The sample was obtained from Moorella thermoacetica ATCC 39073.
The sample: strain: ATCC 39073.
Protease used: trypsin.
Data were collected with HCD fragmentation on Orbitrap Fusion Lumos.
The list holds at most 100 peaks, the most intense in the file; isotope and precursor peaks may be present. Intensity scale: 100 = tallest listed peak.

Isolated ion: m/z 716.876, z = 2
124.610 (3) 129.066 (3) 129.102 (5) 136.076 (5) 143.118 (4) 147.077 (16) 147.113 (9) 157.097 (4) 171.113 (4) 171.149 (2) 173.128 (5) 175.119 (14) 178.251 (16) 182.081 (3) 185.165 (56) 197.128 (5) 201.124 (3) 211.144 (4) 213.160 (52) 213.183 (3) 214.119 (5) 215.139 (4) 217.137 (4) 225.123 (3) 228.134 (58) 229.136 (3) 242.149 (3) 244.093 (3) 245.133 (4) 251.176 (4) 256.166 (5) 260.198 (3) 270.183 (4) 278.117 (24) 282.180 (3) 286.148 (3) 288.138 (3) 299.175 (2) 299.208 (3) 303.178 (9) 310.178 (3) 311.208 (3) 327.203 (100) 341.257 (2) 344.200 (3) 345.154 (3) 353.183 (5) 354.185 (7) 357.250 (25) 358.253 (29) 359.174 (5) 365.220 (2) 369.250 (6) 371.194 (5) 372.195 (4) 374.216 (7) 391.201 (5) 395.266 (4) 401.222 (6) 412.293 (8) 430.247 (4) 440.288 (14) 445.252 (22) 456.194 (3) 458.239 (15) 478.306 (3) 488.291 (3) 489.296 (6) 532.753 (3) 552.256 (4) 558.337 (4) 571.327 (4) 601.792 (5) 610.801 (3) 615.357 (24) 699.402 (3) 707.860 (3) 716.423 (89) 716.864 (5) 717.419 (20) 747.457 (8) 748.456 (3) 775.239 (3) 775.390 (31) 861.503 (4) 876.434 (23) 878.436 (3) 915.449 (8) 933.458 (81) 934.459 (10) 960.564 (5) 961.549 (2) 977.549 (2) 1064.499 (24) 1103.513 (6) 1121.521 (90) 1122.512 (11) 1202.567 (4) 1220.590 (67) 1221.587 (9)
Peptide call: IVVGMGTC(cam)GIAAGAR - 0.99
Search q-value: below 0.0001; Measured neutral mass: 1431.737 Da
Labelled peaks: internal AG 129.066; internal VG-CO 129.102; internal GI-CO 143.118; internal VG 157.097; internal GI 171.113; y1 175.119; a2 185.165; b2 213.160; internal GIA 242.149; internal VVG 256.166; y3-NH3 286.148; internal VGM 288.138; y3 303.178; a4 341.257; b4 369.250; y4 374.216; y5 445.252; y11++ 532.753; y12-H2O++ 552.256; y6 558.337; y13-H2O++ 601.792; y13++ 610.801; y7 615.357; y8 775.390; y9 876.434; y10-H2O 915.449; y10 933.458; y10 isotope 934.459; y11 1064.499; y12-H2O 1103.513; y12 1121.521; y13 1220.590; y13 isotope 1221.587